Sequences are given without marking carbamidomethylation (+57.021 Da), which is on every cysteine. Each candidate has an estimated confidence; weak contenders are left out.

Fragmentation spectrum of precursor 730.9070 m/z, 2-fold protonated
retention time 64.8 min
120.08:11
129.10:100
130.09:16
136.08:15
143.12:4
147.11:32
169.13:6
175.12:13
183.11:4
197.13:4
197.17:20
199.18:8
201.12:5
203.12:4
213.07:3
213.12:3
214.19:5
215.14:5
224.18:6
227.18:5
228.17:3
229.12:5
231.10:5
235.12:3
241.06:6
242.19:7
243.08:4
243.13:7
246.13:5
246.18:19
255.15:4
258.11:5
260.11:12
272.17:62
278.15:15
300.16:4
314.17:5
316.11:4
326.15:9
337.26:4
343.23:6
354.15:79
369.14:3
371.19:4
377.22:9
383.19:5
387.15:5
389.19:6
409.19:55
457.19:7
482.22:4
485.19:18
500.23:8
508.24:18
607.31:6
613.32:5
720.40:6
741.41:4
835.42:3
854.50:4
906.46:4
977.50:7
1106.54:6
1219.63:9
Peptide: KIIEAADLVTEMK (confidence 99%)
Modified residues: none | Chemical formula: C64H113N15O21S | Calculated mass: 1459.7956 Da | Precursor error: +2.6 ppm | Intensity explained: 38% | Bonds covered: 10 of 12 | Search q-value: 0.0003 | Protein: corrinoid adenosyltransferase (cobO, Q73R81) | Species: Treponema denticola | Measured neutral mass: 1459.799 Da | Residues whose order the peaks leave open: K1-I2, T10-E11
Explained peaks:
m/z 129.10: y1-H2O
m/z 130.09: y1-NH3
m/z 147.11: y1
m/z 214.19: a2
m/z 224.18: b2-H2O
m/z 242.19: b2
m/z 258.11: internal AAD
m/z 278.15: y2
m/z 300.16: internal ADL
m/z 314.17: internal IEA
m/z 337.26: b3-H2O
m/z 371.19: internal AADL
m/z 387.15: internal EAAD
m/z 389.19: y3-H2O
m/z 508.24: y4
m/z 607.31: y5
m/z 720.40: y6
m/z 741.41: b7
m/z 835.42: y7
m/z 854.50: b8
m/z 906.46: y8
m/z 977.50: y9
m/z 1106.54: y10
m/z 1219.63: y11

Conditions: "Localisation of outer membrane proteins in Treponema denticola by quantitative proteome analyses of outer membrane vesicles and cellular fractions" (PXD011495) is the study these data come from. The sample was sourced from Treponema denticola ATCC 35405. Sample conditions: strain: ATCC 35405. Proteolysis was carried out with trypsin. Precursors were fragmented using HCD; instrument: Q Exactive.